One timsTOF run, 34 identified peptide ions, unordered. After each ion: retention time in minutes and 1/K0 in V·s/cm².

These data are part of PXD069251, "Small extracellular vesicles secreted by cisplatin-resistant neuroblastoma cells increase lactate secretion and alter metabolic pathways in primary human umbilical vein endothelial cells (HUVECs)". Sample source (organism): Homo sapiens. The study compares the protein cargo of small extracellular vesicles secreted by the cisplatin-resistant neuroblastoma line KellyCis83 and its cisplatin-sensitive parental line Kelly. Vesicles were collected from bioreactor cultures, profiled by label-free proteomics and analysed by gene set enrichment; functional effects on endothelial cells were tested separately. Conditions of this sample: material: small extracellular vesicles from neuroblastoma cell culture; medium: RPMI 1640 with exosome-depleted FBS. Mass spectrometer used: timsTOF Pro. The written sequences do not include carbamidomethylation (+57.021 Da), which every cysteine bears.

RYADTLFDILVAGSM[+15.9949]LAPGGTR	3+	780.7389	55.8	1.005
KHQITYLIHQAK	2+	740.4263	11.3	1.036
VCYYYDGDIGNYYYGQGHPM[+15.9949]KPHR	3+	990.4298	25.6	1.062
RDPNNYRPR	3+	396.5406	9.0	0.736
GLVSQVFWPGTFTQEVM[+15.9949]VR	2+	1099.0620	52.2	1.212
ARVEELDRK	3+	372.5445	9.2	0.694
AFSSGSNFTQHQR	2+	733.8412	11.9	1.040
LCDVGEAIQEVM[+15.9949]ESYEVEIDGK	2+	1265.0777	52.8	1.267
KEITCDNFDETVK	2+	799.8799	18.2	1.002
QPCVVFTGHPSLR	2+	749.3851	24.3	1.053
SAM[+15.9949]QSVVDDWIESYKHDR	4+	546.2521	33.5	0.783
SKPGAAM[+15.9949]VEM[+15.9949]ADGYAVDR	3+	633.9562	17.0	0.866
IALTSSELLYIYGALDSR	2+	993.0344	55.3	1.278
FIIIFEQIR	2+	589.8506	48.2	0.896
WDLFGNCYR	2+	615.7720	39.2	0.909
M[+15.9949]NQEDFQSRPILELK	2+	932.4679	29.2	1.144
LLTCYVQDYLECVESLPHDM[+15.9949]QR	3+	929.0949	50.9	1.074
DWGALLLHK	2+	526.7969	36.4	0.866
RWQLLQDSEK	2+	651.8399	22.4	0.940
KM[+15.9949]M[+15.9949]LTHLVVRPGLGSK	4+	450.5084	16.4	0.790
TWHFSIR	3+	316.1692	25.4	0.681
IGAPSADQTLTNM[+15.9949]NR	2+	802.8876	19.3	1.012
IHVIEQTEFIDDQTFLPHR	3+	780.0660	37.7	0.973
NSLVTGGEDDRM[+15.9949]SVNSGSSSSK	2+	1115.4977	12.3	1.193
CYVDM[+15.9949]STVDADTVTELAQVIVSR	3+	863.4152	55.6	1.075
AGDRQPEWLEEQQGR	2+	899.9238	19.3	1.047
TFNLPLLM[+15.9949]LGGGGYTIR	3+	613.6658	54.5	0.906
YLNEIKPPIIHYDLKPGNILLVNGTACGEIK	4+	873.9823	43.5	1.090
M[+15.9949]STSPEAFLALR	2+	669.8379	37.2	0.941
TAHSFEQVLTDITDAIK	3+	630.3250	52.4	0.859
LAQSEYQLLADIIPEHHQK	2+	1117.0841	40.4	1.263
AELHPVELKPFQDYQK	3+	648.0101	27.9	0.908
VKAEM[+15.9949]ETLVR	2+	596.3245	11.8	0.919
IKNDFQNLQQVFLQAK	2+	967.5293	40.6	1.227